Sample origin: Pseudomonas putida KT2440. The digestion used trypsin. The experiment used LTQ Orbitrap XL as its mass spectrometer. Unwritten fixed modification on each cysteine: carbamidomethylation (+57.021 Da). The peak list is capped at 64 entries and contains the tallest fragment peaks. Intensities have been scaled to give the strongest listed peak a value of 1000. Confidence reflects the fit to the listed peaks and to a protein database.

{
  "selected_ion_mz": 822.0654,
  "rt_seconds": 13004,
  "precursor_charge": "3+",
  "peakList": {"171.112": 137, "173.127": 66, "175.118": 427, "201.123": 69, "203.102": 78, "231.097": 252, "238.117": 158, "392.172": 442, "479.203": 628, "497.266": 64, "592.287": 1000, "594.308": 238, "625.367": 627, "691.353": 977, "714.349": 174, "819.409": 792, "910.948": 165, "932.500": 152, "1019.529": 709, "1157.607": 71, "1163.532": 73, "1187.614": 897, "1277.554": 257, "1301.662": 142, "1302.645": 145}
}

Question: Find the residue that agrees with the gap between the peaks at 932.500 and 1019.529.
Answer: The gap equals 87.029 and corresponds to serine (S), which has a residue mass of 87.032.

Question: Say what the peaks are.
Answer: 175.118 [y1 +R], 392.172 [y3 +GC], 479.203 [y4 +S], 592.287 [y5 +L], 691.353 [y6 +V], 819.409 [y7 +Q], 932.500 [y8 +L], 1019.529 [y9 +S], 1187.614 [y11 +PA], 594.308 [y11(2+)], 1301.662 [y12 +N], 231.097 [b2 +TE], 1163.532 [b11], 1277.554 [b12 +N], 203.102 [a2], 173.127 [SL-CO internal], 201.123 [SL internal]

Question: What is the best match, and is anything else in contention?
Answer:
  TEEGGSFLDNINPASLQVLSGCR | 0.99

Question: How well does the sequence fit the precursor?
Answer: Calc. m/z 822.0639, error +1.8 ppm.

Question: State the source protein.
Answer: Glutamine--tRNA ligase (glnS, Q88IU5), residues 497 to 519.